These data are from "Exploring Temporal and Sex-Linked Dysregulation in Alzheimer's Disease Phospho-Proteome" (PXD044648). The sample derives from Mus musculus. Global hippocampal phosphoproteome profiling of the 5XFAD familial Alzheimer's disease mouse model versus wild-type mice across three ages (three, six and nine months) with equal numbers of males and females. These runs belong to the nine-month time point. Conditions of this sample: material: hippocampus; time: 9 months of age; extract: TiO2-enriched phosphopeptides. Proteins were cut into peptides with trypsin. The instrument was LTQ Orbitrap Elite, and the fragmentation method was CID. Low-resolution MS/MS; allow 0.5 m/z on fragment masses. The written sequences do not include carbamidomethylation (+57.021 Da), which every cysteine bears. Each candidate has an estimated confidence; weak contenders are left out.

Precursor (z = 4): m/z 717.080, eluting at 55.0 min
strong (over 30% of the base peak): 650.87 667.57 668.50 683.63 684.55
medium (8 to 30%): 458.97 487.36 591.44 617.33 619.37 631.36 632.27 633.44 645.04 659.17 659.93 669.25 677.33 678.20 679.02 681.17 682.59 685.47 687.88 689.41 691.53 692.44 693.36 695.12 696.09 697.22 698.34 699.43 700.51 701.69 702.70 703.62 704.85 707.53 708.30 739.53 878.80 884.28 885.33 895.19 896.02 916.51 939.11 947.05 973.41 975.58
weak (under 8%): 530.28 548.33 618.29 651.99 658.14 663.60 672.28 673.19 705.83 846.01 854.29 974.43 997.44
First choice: LTVENS(+79.97)PKQETGITEGQGPVGEEEEK (confidence 70%); or LT(+79.97)VENSPKQETGITEGQGPVGEEEEK (confidence 10%); or LTVENSPKQET(+79.97)GITEGQGPVGEEEEK (confidence 5%); or other (confidence 15%)
Assignments, taking the likeliest candidate:
916.51  y8
973.41  y9
695.12  y13^2+
895.19  y17^2+
739.53  b13^2+
854.29  b15^2+
947.05  b17^2+
974.43  y9 isotope